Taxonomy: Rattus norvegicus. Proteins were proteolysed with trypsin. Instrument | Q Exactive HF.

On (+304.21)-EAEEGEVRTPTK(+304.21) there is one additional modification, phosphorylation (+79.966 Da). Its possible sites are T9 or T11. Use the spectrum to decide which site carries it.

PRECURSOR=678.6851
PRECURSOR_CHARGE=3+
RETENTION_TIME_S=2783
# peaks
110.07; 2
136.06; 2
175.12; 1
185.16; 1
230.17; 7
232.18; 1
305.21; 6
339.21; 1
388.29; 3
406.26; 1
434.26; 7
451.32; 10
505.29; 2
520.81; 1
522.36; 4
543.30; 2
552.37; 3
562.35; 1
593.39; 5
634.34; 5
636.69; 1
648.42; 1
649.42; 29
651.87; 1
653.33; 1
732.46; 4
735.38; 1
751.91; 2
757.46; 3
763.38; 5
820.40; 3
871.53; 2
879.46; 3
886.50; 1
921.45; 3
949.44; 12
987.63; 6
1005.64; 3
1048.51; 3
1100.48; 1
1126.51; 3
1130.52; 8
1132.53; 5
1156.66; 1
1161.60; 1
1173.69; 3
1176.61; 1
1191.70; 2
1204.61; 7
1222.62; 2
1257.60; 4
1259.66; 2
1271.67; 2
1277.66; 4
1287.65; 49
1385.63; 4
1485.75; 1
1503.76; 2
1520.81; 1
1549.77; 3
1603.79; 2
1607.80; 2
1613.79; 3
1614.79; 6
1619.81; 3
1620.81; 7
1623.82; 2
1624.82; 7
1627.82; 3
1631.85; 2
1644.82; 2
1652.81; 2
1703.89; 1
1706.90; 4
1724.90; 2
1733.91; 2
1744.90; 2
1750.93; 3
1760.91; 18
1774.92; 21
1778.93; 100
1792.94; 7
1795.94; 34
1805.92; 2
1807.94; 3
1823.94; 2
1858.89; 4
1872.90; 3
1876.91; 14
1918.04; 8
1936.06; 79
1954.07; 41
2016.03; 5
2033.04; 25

Position of the modification: T9. Written out: (+304.21)-EAEEGEVRT(+79.97)PTK(+304.21). The ions y2 at 552.37, y3 at 649.42 and b9 at 1385.63 fit T9 and not T11.

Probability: 99%
Assignments:
305.21 intact tag
406.26 a1
434.26 b1
451.32 y1
505.29 b2
543.30 y6 2+
552.37 y2
634.34 b3
649.42 y3
651.87 y9-H3PO4 2+
732.46 y4-H3PO4
735.38 a4
751.91 y11-H3PO4 2+
763.38 b4
820.40 b5
921.45 a6
949.44 b6
987.63 y6-H3PO4
1048.51 b7
1173.69 y8-H3PO4
1176.61 a8
1204.61 b8
1271.67 y8
1287.65 b9-H3PO4
1385.63 b9
1485.75 b11-H3PO4